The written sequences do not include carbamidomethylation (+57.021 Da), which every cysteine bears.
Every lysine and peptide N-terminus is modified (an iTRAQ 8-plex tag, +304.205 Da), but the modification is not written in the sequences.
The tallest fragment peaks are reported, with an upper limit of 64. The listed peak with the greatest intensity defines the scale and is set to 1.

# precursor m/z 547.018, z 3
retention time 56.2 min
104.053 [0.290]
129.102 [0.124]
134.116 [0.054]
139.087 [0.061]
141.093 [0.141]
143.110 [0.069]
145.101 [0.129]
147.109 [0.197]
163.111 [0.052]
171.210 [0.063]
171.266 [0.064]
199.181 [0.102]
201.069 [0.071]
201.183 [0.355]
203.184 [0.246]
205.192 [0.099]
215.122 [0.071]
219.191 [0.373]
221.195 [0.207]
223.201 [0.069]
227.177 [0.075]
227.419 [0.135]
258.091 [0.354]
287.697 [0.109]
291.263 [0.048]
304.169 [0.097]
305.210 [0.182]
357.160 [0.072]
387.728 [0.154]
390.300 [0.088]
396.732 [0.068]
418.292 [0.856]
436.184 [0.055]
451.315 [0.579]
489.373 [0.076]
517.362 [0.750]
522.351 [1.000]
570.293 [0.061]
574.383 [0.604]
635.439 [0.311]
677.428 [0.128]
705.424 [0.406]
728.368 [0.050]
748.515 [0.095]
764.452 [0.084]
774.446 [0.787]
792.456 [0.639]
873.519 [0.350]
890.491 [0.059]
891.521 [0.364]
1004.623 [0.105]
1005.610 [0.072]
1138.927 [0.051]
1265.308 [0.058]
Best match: LVGMSVLLAK [99%]
Modifications: only the fixed ones; Molecular formula: C61[13C]14H135N17[15N]2O18S; Share of listed intensity explained: 64%; Protein: Vacuolar protein-sorting-associated protein 36 (VPS36, A0A452DUX5); Stretches of unproven order: none
Ion assignments:
ion	m/z
y1	451.315
y2	522.351
y3	635.439
y4	748.515
b1	418.292
b2	517.362
b3	574.383
b4	705.424
b5	792.456
b6	891.521
b5-H2O	774.446
b6-H2O	873.519
a1	390.300
a2	489.373
a4	677.428
immonium M	104.053
intact tag	305.210

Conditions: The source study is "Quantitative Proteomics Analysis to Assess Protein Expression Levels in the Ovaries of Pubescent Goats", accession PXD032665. Sample origin: Capra hircus. The study compares ovarian protein abundance between prepubertal and pubertal goats of an indigenous breed to find proteins linked to puberty onset. Left ovaries from three prepubertal and three pubertal goats were labelled with iTRAQ, pooled and analysed together by LC-MS/MS. Conditions of this sample: strain: Anhui white goat; material: ovary; itraq mix: prepubertal and pubertal ovaries. Protease: trypsin. MS instrument: Q Exactive HF.